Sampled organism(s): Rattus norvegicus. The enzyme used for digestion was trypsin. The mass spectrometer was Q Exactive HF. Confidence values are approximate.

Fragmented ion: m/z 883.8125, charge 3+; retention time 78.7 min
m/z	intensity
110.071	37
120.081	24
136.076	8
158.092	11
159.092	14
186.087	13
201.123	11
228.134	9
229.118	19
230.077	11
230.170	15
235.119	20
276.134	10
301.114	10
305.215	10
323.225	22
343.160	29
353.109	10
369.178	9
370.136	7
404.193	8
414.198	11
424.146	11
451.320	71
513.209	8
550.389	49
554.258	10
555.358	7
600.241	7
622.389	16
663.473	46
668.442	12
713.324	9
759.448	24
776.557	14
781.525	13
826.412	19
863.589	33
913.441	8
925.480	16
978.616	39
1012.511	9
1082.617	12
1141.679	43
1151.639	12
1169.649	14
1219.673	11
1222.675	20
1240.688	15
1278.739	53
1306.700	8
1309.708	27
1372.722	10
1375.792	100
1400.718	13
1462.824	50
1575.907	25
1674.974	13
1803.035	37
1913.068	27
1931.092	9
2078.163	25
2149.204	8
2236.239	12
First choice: LDNASAFQGAVISPHYDSLLVK[+304.2071]
Probability: 99%
Elemental formula: C114[13C]7H190N28[15N]2O36
Monoisotopic mass: 2648.4135 Da
Mass error: +0.8 ppm
Explained intensity: 72%
Cleavages seen: 19 of 21
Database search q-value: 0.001
Protein: Pyruvate carboxylase, mitochondrial (Pc, P52873)
Location: 407-428
Species: Rattus norvegicus
Measured neutral mass: 2648.416 Da
Annotated peaks: imm H at 110.071, imm F at 120.081, imm Y at 136.076, NA-CO internal at 158.092, NA internal at 186.087, a2 at 201.123, GAV internal at 228.134, b2 at 229.118, DN internal at 230.077, PH internal at 235.119, FQ internal at 276.134, DNA internal at 301.114, cleaved tag at 305.215, b3 at 343.160, AFQG internal at 404.193, b4 at 414.198, y1 at 451.320, PHYD internal at 513.209, y2 at 550.389, b6-H2O at 554.258, PHYDS internal at 600.241, y3 at 663.473, PHYDSL internal at 713.324, y4 at 776.557, y5 at 863.589, y6 at 978.616, y7 at 1141.679, y8 at 1278.739, y9 at 1375.792, y10 at 1462.824, y11 at 1575.907, y12 at 1674.974, y14 at 1803.035, y15-H2O at 1913.068, y15 at 1931.092, y16 at 2078.163, y17 at 2149.204, y18 at 2236.239